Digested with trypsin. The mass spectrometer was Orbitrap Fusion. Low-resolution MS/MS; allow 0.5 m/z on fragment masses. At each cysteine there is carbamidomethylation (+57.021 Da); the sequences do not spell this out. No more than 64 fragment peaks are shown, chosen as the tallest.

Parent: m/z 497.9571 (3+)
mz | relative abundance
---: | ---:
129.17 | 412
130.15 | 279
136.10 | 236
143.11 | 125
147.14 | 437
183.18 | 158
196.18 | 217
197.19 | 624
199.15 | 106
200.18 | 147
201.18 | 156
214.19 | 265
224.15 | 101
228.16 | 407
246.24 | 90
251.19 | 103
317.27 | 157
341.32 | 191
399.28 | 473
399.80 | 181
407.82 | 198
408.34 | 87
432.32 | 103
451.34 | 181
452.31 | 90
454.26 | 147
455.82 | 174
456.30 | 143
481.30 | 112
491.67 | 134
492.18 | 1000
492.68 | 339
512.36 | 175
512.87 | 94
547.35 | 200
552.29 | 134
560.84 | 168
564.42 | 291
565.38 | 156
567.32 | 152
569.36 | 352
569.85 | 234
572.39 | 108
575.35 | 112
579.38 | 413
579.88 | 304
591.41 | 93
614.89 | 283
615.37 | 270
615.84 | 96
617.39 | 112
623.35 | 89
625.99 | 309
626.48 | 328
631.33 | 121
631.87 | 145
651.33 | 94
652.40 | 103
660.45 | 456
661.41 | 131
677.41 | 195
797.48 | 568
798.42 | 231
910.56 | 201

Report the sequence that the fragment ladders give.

The precursor ion at m/z 497.9571 carries charge 3+, so its neutral mass is 1490.849 Da.

y series, C-terminal end first, starting from the mass of water plus a proton (19.018):
y1 147.14: +128.12 = K/Q
y2 246.24: +99.10 = V
y3 317.27: +71.03 = A
y4 432.32: +115.05 = D
y5 547.35: +115.03 = D
y6 660.45: +113.10 = L/I
y7 797.48: +137.03 = H
y8 910.56: +113.08 = L/I
Remainder from the last y ion to MH+: 581.30 = unidentified residues

These steps get as far as [gap 581.30]LHLDDAV(K/Q), leaving the gaps open. L is written for L/I.

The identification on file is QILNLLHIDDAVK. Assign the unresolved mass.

The gap of 581.30 is QILNL, calculated 581.354.
The whole peptide comes to 1490.846 Da, against 1490.849 measured.

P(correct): 99%
Explained peaks: 129.17 -> y1-H2O, 147.14 -> y1, 214.19 -> a2, 224.15 -> b2-H2O, 228.16 -> y2-H2O, 246.24 -> y2, 317.27 -> y3, 399.28 -> y7^2, 407.82 -> b7-H2O^2, 432.32 -> y4, 451.34 -> b4-H2O, 455.82 -> y8^2, 492.18 -> p-H2O^3, 512.36 -> y9^2, 547.35 -> y5, 564.42 -> b5-H2O, 569.36 -> y10^2, 579.38 -> b10-H2O^2, 625.99 -> y11^2, 660.45 -> y6, 661.41 -> y6 isotope, 797.48 -> y7, 798.42 -> y7 isotope, 910.56 -> y8